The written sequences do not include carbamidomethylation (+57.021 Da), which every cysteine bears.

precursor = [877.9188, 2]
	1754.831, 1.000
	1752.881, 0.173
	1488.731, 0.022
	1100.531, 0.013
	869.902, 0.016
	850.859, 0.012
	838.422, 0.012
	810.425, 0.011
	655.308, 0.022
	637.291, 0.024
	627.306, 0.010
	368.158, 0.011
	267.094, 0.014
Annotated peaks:
1100.531 y10
1488.731 y14
368.158 b3
655.308 b6
637.291 b6-H2O
627.306 a6
1754.831 p
Leading candidate: HETSSIHDFNAGVANR (prob. 60%)
Measured neutral mass: 1753.823 Da

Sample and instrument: The proteins were cleaved with trypsin. Note that the instrument was timsTOF Pro.